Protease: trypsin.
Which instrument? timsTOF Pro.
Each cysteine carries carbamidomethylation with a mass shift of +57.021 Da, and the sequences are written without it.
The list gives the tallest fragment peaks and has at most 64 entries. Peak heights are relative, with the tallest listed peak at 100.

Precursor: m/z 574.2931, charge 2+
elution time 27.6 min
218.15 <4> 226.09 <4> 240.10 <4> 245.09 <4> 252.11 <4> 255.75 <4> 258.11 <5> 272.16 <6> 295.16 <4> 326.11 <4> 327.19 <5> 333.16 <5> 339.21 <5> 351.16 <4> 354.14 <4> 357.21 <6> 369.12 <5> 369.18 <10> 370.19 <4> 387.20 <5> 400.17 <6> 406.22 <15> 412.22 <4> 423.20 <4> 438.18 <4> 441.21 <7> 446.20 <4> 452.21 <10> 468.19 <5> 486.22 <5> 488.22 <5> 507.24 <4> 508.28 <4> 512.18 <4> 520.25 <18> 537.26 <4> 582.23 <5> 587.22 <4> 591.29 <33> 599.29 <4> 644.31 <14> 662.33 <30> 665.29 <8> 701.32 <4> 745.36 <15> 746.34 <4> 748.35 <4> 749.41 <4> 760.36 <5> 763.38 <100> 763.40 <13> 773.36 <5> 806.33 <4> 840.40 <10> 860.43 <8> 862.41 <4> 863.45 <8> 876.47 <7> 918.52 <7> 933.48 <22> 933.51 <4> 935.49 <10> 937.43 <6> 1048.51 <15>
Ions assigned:
218.15,y2
406.22,y4
520.25,y5
591.29,y6
662.33,y7
763.38,y8
876.47,y9
933.48,y10
1048.51,y11
745.36,y8-H2O
746.34,y8-NH3
272.16,int(GIT)
357.21,int(ITAA)
Best candidate: VDGITAANGMAK
Confidence: 99%
Calculated mass: 1146.5703 Da
Mass error: +1.2 ppm
Explained intensity: 50%
Backbone bonds with an ion: 9 of 11
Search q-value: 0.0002
Protein: Complement C3-like (LOC116064053, A0A8D0AA77)
Position in protein: 396-407
Observed mass: 1146.572 Da
Residues the ladder does not order: G9-M10, A11-K12